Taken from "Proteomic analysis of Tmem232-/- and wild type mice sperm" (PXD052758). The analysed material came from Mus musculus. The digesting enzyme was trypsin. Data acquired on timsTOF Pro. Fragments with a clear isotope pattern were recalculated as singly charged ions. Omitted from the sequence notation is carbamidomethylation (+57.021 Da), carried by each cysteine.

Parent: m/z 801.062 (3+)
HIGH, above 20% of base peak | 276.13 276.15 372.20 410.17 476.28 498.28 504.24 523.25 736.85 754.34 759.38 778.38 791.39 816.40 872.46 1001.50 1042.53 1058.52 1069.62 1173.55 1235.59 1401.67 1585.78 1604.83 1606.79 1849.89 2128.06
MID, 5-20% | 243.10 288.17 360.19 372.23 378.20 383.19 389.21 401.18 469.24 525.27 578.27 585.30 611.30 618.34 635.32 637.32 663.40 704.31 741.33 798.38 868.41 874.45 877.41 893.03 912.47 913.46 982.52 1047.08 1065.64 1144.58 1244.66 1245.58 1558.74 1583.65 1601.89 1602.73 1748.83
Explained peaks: 1058.52 [y10]; 759.38 [y7]; 872.46 [y8]; 1173.55 [y11]; 1585.78 [y15]; 1001.50 [y9]; 1401.67 [y13]; 816.40 [b6]; 736.85 [y14^2]; 276.13 [b2]; 498.28 [y4]; 1849.89 [y17]; 635.32 [b5-18]; 389.21 [b3]; 912.47 [b7-17]; 1748.83 [y16]; 798.38 [b6-18]; 578.27 [y11-18^2]; 585.30 [y5]; 982.52 [b8-18]
Sequences that fit:
1. QFLYTYIAEVDGEISSSHVSR | 98%
Modified residues: none | Chemical formula: C107H161N27O36 | Calculated monoisotopic mass: 2400.1598 Da | Species: Mus musculus | Measured neutral mass: 2400.164 Da | Termini: one end was not made by the enzyme | Order not fixed by the main ion series: Q1-F2, E9-V10, H18-R21